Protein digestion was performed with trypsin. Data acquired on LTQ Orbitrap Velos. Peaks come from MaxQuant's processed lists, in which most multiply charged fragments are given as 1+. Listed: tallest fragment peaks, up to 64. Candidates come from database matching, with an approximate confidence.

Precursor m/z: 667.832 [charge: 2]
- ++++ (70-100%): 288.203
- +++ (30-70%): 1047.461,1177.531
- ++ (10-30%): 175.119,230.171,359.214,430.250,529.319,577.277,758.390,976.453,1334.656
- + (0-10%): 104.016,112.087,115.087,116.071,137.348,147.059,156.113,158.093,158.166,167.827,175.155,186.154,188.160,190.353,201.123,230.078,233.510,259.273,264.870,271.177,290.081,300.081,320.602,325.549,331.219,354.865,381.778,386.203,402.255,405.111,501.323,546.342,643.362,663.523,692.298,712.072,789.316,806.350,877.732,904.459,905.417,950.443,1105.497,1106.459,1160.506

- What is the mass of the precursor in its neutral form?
  Mass (neutral) 1333.649 Da, computed as (m/z − 1.00728) × 2.

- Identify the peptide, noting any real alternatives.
  1. (tmt)-EAVNDC(pam)DIR 99%

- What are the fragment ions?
  - immonium R-NH3, 112.09
- y1-NH3, 158.09
- y1, 175.12
- int(ND), 230.08
- intact tag, 230.17
- y2-NH3, 271.18
- y2, 288.20
- int(DC(pam)), 290.08
- a1, 331.22
- b1, 359.21
- y3-NH3, 386.20
- a2, 402.26
- int(DC(pam)D), 405.11
- b2, 430.25
- a3, 501.32
- b3, 529.32
- y4, 577.28
- b4, 643.36
- y5, 692.30
- b5, 758.39
- y6-NH3, 789.32
- y6, 806.35
- y7, 905.42
- y8, 976.45
- b7, 1047.46
- precursor, 1334.66

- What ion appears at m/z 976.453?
  The ion observed at m/z 976.453 is y8. It represents the last 8 residues (AVNDCDIR), charge 1+.